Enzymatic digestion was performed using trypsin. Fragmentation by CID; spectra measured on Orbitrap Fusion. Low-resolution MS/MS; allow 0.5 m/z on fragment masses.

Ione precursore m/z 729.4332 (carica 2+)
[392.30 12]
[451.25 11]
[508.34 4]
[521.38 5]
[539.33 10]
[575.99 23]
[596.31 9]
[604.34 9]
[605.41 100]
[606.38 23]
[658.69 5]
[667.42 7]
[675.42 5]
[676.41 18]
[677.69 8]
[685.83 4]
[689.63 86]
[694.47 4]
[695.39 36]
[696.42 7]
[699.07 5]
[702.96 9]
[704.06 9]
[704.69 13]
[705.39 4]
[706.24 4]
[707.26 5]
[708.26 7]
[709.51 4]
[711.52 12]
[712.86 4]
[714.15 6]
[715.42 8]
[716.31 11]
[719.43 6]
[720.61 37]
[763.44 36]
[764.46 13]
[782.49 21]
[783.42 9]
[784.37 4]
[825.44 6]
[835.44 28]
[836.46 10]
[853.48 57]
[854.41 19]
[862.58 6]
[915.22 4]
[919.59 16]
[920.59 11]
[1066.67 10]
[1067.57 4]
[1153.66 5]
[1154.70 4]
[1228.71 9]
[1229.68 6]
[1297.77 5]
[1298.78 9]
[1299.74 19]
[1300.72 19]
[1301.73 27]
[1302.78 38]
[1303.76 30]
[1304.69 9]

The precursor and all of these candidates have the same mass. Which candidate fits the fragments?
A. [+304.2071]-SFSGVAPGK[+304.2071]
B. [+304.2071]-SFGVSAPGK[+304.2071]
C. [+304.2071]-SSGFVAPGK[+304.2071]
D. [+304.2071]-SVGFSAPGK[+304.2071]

The answer is B. Match counts for b and y ions: 10 for A, 14 for B, 8 for C and 10 for D.

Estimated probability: 99%
What each peak is: b1 392.30, y1 451.25, y2 508.34, b2-H2O 521.38, b2 539.33, b3 596.31, y3 605.41, y3 iso1 606.38, a4 667.42, y4 676.41, b4 695.39, b4 iso1 696.42, precursor-H2O++ 720.61, y5 763.44, b5 782.49, b5 iso1 783.42, a6 825.44, b6-H2O 835.44, b6-H2O iso1 836.46, b6 853.48, b6 iso1 854.41, y6 862.58, y7 919.59, y7 iso1 920.59, y8 1066.67, y8 iso1 1067.57